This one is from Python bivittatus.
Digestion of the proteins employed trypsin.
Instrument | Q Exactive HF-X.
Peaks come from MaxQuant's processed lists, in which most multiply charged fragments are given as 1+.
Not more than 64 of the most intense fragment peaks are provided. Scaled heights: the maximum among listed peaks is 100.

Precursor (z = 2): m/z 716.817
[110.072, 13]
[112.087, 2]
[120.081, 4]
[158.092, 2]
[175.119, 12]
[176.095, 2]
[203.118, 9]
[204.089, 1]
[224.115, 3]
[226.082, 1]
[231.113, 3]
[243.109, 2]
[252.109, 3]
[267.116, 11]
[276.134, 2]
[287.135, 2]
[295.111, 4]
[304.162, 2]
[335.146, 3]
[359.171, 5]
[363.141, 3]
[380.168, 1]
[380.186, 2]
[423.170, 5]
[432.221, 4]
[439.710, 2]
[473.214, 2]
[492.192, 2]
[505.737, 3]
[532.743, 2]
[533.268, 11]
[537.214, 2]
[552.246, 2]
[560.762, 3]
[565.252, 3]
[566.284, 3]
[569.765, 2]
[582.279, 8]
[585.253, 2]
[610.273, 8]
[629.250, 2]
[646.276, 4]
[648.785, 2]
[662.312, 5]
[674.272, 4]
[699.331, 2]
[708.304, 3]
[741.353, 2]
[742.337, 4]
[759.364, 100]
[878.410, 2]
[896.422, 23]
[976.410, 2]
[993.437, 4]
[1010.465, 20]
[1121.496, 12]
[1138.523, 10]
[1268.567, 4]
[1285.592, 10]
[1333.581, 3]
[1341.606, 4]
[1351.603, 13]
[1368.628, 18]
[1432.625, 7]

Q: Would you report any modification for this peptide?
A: Affirmative: oxidation on M1.

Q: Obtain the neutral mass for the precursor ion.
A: In daltons, 1431.619, from (m/z − 1.00728) × 2.

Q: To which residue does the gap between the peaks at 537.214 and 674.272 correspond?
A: Observed difference: 137.058. Matching residue: histidine (H). Residue mass: 137.059.

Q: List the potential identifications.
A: M(ox)FQNHPETQER
Probability correct: 99%

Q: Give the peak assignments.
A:
759.364 → y6
896.422 → y7
1010.465 → y8
110.072 → Imm-H
1121.496 → y9-NH3
175.119 → y1
267.116 → a2
533.268 → y4
1285.592 → y10
1138.523 → y9
610.273 → b5-CH4SO
1432.625 → p
423.170 → b3
662.312 → y5
359.171 → b3-CH4SO
120.081 → Imm-F
295.111 → b2
1268.567 → y10-NH3
646.276 → a5
432.221 → y3
674.272 → b5
742.337 → y6-NH3
993.437 → y8-NH3
231.113 → b2-CH4SO
224.115 → int NH-CO
252.109 → int NH
560.762 → y9-H2O^2+
708.304 → p-NH3^2+
505.737 → y8^2+
243.109 → int QN
439.710 → y7-H2O^2+
741.353 → y6-H2O
537.214 → b4
304.162 → y2
473.214 → b4-CH4SO
276.134 → int FQ
158.092 → y1-NH3
569.765 → y9^2+
380.186 → y6^2+
585.253 → int PETQE
112.087 → Imm-R-NH3
878.410 → y7-H2O
287.135 → y2-NH3
380.168 → int QNH

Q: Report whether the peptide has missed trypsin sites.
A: No missed cleavages.

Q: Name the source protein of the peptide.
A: Myoglobin (MB, A0A9F2N9H4), residues 33 to 43.

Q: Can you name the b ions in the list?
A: b2, b3, b4 and b5.

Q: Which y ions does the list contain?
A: y1, y2, y3, y4, y5, y6, y7, y8, y9 and y10.